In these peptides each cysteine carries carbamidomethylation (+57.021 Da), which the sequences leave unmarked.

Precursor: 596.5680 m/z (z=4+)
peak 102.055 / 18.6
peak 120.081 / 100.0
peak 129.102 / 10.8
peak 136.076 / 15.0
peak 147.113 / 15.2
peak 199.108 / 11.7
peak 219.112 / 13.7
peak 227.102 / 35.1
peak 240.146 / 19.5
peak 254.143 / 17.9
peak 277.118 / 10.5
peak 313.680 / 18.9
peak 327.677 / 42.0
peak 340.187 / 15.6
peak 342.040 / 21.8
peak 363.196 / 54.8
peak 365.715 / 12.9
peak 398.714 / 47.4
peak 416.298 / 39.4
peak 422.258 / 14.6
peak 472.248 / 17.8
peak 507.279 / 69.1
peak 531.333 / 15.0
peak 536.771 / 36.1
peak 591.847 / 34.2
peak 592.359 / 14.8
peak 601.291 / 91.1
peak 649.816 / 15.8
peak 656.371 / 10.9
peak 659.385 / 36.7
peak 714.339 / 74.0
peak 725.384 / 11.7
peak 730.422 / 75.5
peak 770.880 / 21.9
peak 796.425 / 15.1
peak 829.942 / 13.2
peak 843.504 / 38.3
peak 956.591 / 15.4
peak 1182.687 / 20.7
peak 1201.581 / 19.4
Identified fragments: 147.113: y1 +K, 416.298: y3 +IR, 659.385: y5 +QD, 730.422: y6 +A, 365.715: y6^2, 843.504: y7 +L, 422.258: y7^2, 956.591: y8 +L, 1182.687: y10 +PE, 591.847: y10^2, 656.371: y11^2 +E, 829.942: y14^2 +AFE, 507.279: b5, 254.143: b5^2, 327.677: b6^2 +F, 725.384: b7 +A, 363.196: b7^2, 796.425: b8 +A, 398.714: b8^2, 472.248: b9^2 +F, 536.771: b10^2 +E, 1201.581: b11 +E, 601.291: b11^2, 649.816: b12^2 +P, 714.339: b13^2 +E, 770.880: b14^2 +L, 129.102: y1-18, 120.081: b2-17^2, 199.108: int(EP-28), 219.112: int(FA), 227.102: int(EP), 277.118: int(FE), 340.187: int(PEL), 102.055: immonium E
Suggested sequence: VRGGHFAAFEEPELLAQDIRK 0.99
Error: -0.6 ppm; Explained intensity: 91%; Bonds covered: 14 of 20; Protein match: Epoxide hydrolase 1 (EPHX1, P07099); Observed mass: 2382.243 Da; Order taken from the database: V1-H5, Q17-D18, I19-R20

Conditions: Sample: Homo sapiens. Experimental condition: method: Q Exactive, LC-MS/MS. Ion dissociation was performed by HCD.